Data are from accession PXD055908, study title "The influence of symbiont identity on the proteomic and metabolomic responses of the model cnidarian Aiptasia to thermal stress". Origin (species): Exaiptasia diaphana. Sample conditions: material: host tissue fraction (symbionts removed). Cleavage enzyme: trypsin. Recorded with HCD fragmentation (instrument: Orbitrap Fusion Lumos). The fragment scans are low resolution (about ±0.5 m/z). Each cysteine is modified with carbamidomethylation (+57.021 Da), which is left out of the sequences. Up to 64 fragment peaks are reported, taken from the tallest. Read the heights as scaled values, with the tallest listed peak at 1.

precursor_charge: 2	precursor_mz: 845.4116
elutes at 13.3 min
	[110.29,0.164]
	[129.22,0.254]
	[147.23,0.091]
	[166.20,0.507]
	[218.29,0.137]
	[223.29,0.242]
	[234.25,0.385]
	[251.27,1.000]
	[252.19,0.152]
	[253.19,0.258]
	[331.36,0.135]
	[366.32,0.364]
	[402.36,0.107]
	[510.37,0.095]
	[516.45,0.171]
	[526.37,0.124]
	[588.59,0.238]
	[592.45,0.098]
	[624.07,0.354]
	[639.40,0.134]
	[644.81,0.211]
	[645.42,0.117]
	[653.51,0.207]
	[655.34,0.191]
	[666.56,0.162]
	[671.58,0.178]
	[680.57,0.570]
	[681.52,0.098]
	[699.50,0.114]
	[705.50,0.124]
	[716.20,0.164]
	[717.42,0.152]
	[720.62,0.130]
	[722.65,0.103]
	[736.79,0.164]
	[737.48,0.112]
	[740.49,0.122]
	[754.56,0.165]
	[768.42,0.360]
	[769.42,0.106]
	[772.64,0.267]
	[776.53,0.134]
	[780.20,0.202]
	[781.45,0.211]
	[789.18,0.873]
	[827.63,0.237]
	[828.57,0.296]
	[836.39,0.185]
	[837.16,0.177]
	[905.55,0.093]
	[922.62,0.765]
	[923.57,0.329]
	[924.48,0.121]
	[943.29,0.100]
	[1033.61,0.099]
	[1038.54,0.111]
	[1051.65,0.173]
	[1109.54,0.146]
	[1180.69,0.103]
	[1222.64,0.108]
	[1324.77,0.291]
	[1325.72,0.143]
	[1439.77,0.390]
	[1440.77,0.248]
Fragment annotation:
mz,ion
147.23,y1 +K
218.29,y2 +A
331.36,y3 +L
402.36,y4 +A
516.45,y5 +N
653.51,y6 +H
754.56,y7 +T
922.62,y9 +PA
1051.65,y10 +E
526.37,y10²⁺
1180.69,y11 +E
1324.77,y13 +GS
1439.77,y14 +D
720.62,y14²⁺
789.18,y15²⁺ +H
251.27,b2 +IH
366.32,b3 +D
510.37,b5 +GS
639.40,b6 +E
768.42,b7 +E
680.57,b13²⁺
772.64,b15²⁺ +LA
129.22,y1-H2O
737.48,y7-NH3
905.55,y9-NH3
1033.61,y10-H2O
223.29,a2
740.49,a7
836.39,precursor-H2O²⁺
110.29,imm H
769.42,b7 isotope
923.57,y9 isotope
1325.72,y13 isotope
1440.77,y14 isotope
Peptide call: IHDGSEEPATHNALAK (secure)
Modified residues: none | Precursor mass error: -1.9 ppm | Intensity explained: 61% | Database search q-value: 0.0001 | Protein: Clathrin heavy chain (A0A913Y4L1) | Protein's organism: Exaiptasia diaphana | Precursor neutral mass: 1688.809 Da